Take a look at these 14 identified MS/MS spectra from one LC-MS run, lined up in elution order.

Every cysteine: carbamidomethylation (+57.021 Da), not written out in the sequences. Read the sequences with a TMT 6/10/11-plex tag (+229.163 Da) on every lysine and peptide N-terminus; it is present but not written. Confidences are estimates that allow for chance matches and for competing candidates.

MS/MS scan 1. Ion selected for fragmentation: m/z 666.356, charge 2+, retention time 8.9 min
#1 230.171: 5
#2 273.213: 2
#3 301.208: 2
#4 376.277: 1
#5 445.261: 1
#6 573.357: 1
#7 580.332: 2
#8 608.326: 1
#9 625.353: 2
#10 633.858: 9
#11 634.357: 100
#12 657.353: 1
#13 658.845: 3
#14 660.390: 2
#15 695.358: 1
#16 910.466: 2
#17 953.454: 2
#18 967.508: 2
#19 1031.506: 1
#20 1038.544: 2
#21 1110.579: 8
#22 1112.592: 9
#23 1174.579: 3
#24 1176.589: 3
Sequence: AGSYSGGM(ox)K (prob. 90%)
Modifications: oxidation on M8; Theoretical neutral mass: 1330.6957 Da; Intensity explained: 74%
Fragment annotation: y1 376.277 | y3 580.332 | y8 1031.506 | b1 301.208 | b3 445.261 | b4 608.326 | b5 695.358 | y4-CH4SO 573.357 | y5-CH4SO 660.390 | y8-CH4SO 967.508 | a1 273.213 | precursor-CH4SO^2+ 634.357 | precursor-H2O^2+ 657.353 | intact tag 230.171

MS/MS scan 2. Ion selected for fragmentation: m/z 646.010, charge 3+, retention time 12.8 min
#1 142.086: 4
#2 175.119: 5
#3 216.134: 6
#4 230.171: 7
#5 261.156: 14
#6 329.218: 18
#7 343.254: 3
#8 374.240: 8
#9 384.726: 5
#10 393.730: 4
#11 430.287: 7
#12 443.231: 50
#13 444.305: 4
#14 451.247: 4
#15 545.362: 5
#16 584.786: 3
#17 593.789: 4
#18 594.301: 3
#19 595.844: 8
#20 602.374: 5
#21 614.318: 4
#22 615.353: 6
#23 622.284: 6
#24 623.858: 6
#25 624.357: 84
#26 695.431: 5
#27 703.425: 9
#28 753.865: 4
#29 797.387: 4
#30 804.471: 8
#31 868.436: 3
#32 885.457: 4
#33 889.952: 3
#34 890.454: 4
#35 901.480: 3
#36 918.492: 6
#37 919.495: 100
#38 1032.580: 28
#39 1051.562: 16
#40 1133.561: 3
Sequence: LSPPAPGSDPGREEAAR (prob. 90%)
Modifications: only the fixed ones; Theoretical neutral mass: 1935.0013 Da; Intensity explained: 23%
Fragment annotation: y1 175.119 | y8 885.457 | y8^2+ 443.231 | y15^2+ 753.865 | y16^2+ 797.387 | b1 343.254 | b2 430.287 | b5 695.431 | b9 1051.562 | y8-NH3 868.436 | intact tag 230.171

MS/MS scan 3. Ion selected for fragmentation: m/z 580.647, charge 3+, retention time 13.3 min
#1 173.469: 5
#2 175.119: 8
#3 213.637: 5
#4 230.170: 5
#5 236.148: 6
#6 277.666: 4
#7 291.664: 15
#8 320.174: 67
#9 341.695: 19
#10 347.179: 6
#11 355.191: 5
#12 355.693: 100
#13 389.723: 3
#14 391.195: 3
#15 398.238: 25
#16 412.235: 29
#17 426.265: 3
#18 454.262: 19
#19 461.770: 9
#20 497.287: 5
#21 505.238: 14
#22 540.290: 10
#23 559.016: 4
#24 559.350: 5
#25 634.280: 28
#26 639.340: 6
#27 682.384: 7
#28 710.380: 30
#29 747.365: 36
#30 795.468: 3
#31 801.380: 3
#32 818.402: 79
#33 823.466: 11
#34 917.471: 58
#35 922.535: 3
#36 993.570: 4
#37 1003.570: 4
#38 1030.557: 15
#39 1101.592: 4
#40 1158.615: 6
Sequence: SHQGAIVAIENSER (prob. 99%)
Modifications: only the fixed ones; Theoretical neutral mass: 1738.9165 Da; Intensity explained: 86%
Fragment annotation: y1 175.119 | y3 391.195 | y4 505.238 | y5 634.280 | y6 747.365 | y7 818.402 | y8 917.471 | y9 1030.557 | y10 1101.592 | y11 1158.615 | b2 454.262 | b3^2+ 291.664 | b4 639.340 | b4^2+ 320.174 | b5 710.380 | b5^2+ 355.693 | b6 823.466 | b6^2+ 412.235 | b7 922.535 | b7^2+ 461.770 | b8 993.570 | b8^2+ 497.287 | y7-NH3 801.380 | b5-NH3^2+ 347.179 | a2 426.265 | a5 682.384 | a6 795.468 | intact tag 230.170

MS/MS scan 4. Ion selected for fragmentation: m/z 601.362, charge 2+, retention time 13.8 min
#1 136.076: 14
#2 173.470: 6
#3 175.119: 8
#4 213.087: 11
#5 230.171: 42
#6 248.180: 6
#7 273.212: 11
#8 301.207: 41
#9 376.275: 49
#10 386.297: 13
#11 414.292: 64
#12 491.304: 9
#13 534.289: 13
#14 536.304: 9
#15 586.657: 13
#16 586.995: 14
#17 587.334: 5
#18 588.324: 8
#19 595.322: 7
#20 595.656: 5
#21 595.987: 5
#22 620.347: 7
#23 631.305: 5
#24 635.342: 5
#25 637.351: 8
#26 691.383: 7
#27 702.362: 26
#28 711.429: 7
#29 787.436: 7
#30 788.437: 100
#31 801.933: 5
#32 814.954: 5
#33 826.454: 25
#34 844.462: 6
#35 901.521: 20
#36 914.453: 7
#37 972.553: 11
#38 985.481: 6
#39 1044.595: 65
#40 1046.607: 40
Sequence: AIPAEDK (prob. 98%)
Modifications: only the fixed ones; Theoretical neutral mass: 1200.7120 Da; Intensity explained: 55%
Fragment annotation: y1 376.275 | y2 491.304 | y3 620.347 | y4 691.383 | y5 788.437 | y6 901.521 | b1 301.207 | b2 414.292 | b5 711.429 | b6 826.454 | a1 273.212 | a2 386.297 | intact tag 230.171

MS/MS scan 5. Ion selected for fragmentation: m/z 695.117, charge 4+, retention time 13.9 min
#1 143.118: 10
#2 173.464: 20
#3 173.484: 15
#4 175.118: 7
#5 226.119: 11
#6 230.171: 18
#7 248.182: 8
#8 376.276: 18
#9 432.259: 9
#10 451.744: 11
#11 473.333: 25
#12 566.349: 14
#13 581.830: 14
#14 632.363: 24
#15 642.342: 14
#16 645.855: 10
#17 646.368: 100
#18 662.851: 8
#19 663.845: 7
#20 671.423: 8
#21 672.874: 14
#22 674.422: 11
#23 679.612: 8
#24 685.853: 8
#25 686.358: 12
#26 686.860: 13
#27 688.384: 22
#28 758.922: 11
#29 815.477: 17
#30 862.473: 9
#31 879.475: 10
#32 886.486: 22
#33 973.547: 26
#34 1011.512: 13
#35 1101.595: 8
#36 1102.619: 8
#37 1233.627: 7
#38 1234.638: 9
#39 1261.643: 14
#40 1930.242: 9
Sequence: KGTTPSTCPQCQGTGQVVSAVR (prob. 90%)
Modifications: only the fixed ones; Theoretical neutral mass: 2776.4366 Da; Intensity explained: 41%
Fragment annotation: y1 175.118 | y4 432.259 | y8 815.477 | y10 973.547 | y11 1101.595 | y12 1261.643 | b7^2+ 566.349 | b8^2+ 646.368 | b10^2+ 758.922 | b9-NH3^2+ 686.358 | intact tag 230.171 | b9-NH3^2+ isotope 686.860

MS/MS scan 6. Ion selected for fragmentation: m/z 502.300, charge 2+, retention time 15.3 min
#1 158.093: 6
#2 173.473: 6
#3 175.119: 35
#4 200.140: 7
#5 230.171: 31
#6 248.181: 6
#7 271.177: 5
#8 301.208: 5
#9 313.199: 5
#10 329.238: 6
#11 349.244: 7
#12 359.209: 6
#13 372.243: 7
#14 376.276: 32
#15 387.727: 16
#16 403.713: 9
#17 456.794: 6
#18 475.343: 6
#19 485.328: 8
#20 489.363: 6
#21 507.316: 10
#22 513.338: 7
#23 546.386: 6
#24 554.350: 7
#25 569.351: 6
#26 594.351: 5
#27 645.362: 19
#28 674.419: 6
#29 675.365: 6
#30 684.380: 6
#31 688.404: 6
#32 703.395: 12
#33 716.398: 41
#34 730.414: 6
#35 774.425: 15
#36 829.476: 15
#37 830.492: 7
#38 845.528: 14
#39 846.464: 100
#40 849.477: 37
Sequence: AALCAIR (prob. 99%)
Modifications: only the fixed ones; Theoretical neutral mass: 1002.5847 Da; Intensity explained: 35%
Fragment annotation: y1 175.119 | y6 703.395 | b1 301.208 | b2 372.243 | b3 485.328 | b4 645.362 | b5 716.398 | b6 829.476 | y1-NH3 158.093 | y2-NH3 271.177 | a5 688.404 | intact tag 230.171

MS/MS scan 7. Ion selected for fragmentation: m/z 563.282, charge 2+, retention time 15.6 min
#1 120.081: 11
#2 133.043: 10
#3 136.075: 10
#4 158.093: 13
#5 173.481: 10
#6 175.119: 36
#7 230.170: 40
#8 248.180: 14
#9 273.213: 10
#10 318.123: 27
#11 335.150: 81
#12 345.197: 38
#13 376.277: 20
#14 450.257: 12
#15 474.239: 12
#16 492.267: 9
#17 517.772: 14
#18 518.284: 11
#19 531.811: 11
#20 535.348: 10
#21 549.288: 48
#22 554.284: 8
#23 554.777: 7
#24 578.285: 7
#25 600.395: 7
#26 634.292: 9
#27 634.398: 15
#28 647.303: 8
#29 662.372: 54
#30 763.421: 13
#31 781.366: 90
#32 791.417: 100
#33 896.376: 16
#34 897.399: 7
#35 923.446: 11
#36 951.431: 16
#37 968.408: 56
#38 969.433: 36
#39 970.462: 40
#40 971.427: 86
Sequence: DFGIECR (prob. 99%)
Modifications: only the fixed ones; Theoretical neutral mass: 1124.5487 Da; Intensity explained: 56%
Fragment annotation: y1 175.119 | y2 335.150 | y5 634.292 | y6 781.366 | b1 345.197 | b2 492.267 | b3 549.288 | b4 662.372 | b5 791.417 | y1-NH3 158.093 | y2-NH3 318.123 | a5 763.421 | imm. F 120.081 | imm. C(cam) 133.043 | intact tag 230.170

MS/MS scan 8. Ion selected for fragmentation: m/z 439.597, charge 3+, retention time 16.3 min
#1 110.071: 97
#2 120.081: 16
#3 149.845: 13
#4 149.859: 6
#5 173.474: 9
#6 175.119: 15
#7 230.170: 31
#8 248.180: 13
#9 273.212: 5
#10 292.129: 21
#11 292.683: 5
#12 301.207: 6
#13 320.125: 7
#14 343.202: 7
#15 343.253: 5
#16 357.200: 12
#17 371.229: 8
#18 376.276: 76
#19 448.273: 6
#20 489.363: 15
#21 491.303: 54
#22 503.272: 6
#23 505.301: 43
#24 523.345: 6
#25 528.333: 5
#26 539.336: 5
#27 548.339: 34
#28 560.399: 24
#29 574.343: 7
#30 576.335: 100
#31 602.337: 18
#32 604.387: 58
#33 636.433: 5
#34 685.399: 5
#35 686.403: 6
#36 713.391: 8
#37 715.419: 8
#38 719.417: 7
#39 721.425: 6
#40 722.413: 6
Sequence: AFGAHLDK (prob. 99%)
Modifications: only the fixed ones; Theoretical neutral mass: 1315.7654 Da; Intensity explained: 71%
Fragment annotation: y1 376.276 | y2 491.303 | y3 604.387 | y4^2+ 371.229 | b1 301.207 | b2 448.273 | b3 505.301 | b4 576.335 | b5 713.391 | b5^2+ 357.200 | a1 273.212 | a4 548.339 | a5 685.399 | imm. H 110.071 | imm. F 120.081 | intact tag 230.170

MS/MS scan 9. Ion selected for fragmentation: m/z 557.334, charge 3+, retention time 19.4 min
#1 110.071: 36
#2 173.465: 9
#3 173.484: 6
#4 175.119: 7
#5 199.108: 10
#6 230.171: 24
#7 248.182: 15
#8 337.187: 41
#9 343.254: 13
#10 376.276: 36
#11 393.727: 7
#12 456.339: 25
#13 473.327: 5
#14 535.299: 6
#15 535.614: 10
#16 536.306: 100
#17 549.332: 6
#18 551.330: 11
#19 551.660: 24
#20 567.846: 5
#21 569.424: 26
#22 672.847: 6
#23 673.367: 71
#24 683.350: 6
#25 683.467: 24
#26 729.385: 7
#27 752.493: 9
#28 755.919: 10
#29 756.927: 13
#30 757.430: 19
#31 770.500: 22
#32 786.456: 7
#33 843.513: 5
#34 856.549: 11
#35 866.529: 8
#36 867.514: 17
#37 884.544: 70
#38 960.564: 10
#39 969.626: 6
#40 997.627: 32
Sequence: IIINSNIHCK (prob. 99%)
Modifications: only the fixed ones; Theoretical neutral mass: 1668.9751 Da; Intensity explained: 81%
Fragment annotation: y1 376.276 | y2 536.306 | y3 673.367 | y3^2+ 337.187 | y4 786.456 | y4^2+ 393.727 | b1 343.254 | b2 456.339 | b3 569.424 | b4 683.467 | b5 770.500 | b6 884.544 | b7 997.627 | b8^2+ 567.846 | b5-H2O 752.493 | b6-H2O 866.529 | b6-NH3 867.514 | a6 856.549 | a7 969.626 | precursor-H2O^3+ 551.330 | precursor-NH3^3+ 551.660 | imm. H 110.071 | intact tag 230.171

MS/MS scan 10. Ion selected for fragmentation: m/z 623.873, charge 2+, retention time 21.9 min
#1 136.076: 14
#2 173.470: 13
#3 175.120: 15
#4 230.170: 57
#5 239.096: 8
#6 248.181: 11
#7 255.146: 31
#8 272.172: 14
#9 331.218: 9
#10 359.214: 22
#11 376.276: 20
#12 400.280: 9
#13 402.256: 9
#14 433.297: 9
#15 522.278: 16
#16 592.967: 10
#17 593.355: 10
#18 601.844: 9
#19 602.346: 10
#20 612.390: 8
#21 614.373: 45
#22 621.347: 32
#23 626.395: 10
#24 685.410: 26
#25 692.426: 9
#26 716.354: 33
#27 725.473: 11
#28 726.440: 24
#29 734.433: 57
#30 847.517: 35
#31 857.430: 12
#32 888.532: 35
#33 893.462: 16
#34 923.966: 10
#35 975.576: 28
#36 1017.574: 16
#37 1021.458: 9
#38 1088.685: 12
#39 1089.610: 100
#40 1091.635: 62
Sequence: EYVLLQPR (prob. 99%)
Modifications: only the fixed ones; Theoretical neutral mass: 1245.7284 Da; Intensity explained: 45%
Fragment annotation: y1 175.120 | y2 272.172 | y5 626.395 | y6 725.473 | y7 888.532 | b1 359.214 | b2 522.278 | b3 621.347 | b4 734.433 | b5 847.517 | b6 975.576 | y2-NH3 255.146 | a1 331.218 | a3 593.355 | imm. Y 136.076 | intact tag 230.170

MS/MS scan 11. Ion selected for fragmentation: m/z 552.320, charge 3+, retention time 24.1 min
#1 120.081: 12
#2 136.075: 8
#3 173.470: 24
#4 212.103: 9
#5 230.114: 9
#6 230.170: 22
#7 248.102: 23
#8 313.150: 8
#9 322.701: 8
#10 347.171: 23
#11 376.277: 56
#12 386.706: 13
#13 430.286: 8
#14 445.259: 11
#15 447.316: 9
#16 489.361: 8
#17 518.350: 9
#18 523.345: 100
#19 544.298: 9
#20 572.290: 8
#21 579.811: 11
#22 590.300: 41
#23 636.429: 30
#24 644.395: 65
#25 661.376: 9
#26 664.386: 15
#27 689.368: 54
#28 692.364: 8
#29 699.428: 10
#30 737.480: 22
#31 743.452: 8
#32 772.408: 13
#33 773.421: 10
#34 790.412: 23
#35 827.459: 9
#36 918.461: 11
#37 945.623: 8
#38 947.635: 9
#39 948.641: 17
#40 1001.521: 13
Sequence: DGSTVTQTLFK (prob. 99%)
Modifications: only the fixed ones; Theoretical neutral mass: 1653.9343 Da; Intensity explained: 55%
Fragment annotation: y1 376.277 | y2 523.345 | y3 636.429 | y4 737.480 | b4 590.300 | b5 689.368 | b6 790.412 | b4-H2O 572.290 | b6-H2O 772.408 | b8-H2O 1001.521 | a5 661.376 | internal TQ-H2O 212.103 | internal TQ 230.114 | imm. F 120.081 | intact tag 230.170

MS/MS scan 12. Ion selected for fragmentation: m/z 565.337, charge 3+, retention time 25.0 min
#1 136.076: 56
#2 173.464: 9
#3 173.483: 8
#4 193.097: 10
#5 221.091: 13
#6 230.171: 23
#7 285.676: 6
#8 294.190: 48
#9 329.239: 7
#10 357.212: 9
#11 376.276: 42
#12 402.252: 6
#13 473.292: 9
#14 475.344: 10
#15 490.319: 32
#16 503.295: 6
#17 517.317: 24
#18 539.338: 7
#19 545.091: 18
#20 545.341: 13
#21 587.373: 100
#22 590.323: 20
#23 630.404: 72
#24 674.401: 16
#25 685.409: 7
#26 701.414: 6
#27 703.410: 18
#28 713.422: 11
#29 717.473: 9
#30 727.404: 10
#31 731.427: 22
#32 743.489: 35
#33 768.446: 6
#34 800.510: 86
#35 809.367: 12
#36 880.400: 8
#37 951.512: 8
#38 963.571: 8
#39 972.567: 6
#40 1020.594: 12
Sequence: VSTLIGYGSPNK (prob. 99%)
Modifications: only the fixed ones; Theoretical neutral mass: 1692.9816 Da; Intensity explained: 78%
Fragment annotation: y1 376.276 | y2 490.319 | y3 587.373 | y3^2+ 294.190 | y4 674.401 | y5 731.427 | y7 951.512 | b1 329.239 | b3 517.317 | b4 630.404 | b5 743.489 | b6 800.510 | b7 963.571 | b8 1020.594 | y2-NH3 473.292 | y3-NH3^2+ 285.676 | y5-H2O 713.422 | y5-H2O^2+ 357.212 | internal GY-CO 193.097 | internal GY 221.091 | imm. Y 136.076 | intact tag 230.171

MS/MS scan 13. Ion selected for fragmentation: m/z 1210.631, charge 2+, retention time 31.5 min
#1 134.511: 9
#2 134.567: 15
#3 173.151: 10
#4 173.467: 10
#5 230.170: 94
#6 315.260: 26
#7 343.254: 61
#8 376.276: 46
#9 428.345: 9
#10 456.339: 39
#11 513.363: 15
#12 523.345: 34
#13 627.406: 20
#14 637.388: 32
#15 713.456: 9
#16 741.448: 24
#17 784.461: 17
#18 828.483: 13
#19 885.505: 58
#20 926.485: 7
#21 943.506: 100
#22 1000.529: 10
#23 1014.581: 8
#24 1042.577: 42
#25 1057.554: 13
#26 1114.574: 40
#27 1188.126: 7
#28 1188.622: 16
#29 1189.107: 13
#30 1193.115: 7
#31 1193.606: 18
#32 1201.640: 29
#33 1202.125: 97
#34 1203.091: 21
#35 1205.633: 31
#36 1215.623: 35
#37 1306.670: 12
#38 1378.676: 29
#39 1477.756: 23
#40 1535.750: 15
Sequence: LLGNNSDVYTGGDTFNFK (prob. 99%)
Modifications: only the fixed ones; Theoretical neutral mass: 2419.2425 Da; Intensity explained: 90%
Fragment annotation: y1 376.276 | y2 523.345 | y3 637.388 | y4 784.461 | y5 885.505 | y6 1000.529 | y7 1057.554 | y8 1114.574 | y9 1215.623 | y10 1378.676 | y11 1477.756 | b1 343.254 | b2 456.339 | b3 513.363 | b4 627.406 | b5 741.448 | b6 828.483 | b7 943.506 | b8 1042.577 | b9 1205.633 | b10 1306.670 | b13 1535.750 | b7-NH3 926.485 | b9-NH3 1188.622 | a1 315.260 | a2 428.345 | a5 713.456 | a8 1014.581 | precursor-H2O^2+ 1201.640 | precursor-NH3^2+ 1202.125 | intact tag 230.170

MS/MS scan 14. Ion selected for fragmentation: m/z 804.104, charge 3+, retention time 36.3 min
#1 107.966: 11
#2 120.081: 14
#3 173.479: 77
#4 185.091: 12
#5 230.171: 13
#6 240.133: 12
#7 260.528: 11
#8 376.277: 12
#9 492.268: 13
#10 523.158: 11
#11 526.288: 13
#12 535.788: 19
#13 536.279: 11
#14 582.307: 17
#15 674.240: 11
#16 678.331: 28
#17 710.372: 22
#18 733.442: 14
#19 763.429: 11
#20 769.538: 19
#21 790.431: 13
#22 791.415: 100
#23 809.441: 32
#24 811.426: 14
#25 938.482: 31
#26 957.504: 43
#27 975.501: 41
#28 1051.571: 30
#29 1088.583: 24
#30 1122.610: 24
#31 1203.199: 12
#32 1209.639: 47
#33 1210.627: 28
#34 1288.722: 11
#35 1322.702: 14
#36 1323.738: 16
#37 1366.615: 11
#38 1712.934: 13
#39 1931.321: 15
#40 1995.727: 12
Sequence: FDGELPSILSALEVQGHNVR (prob. 99%)
Modifications: only the fixed ones; Theoretical neutral mass: 2409.2855 Da; Intensity explained: 57%
Fragment annotation: y5 582.307 | y6 710.372 | y7 809.441 | y8 938.482 | y9 1051.571 | y9^2+ 526.288 | y10 1122.610 | y11 1209.639 | b2 492.268 | b4 678.331 | b5 791.415 | b7 975.501 | b8 1088.583 | b7-H2O 957.504 | internal PS 185.091 | imm. F 120.081 | intact tag 230.171

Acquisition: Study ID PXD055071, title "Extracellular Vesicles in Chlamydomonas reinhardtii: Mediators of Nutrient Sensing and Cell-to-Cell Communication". Material from Chlamydomonas reinhardtii was analysed. The enzyme used for digestion was trypsin. Mass spectrometer Orbitrap Fusion, fragmentation HCD.